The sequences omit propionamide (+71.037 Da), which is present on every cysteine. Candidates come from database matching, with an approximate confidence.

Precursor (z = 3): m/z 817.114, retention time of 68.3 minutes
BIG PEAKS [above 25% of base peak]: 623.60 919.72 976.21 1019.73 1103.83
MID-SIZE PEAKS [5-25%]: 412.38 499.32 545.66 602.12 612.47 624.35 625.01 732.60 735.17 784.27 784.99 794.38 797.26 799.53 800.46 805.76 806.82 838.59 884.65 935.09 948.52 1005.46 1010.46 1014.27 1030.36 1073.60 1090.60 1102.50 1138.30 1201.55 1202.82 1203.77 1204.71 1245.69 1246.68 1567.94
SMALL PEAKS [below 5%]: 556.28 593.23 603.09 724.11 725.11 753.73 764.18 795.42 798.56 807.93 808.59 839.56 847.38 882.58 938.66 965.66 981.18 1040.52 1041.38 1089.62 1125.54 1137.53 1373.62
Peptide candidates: {"AVGYPVQNLMQPVAVAQAISPAPK": 0.90}
Chemical formula: C111H181N29O31S
Theoretical neutral mass: 2448.3199 Da
Precursor neutral mass: 2448.320 Da
Order taken from the database: A1-Y4, P5-M10, P12-A14, A16-A18, P21-A22, P23-K24
Fragment matches: 412.38 -> y4, 499.32 -> y5, 612.47 -> y6, 625.01 -> y13++, 735.17 -> b14++, 882.58 -> y9, 919.72 -> b18++, 976.21 -> b19++, 1010.46 -> b20-H2O++, 1019.73 -> b20++, 1030.36 -> y20++, 1073.60 -> b10, 1103.83 -> b22++, 1201.55 -> b11, 1567.94 -> b15

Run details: Proteins were cut into peptides with trypsin. The spectra come from LTQ Orbitrap Velos, and fragmentation was by CID. Low-resolution MS/MS; allow 0.5 m/z on fragment masses.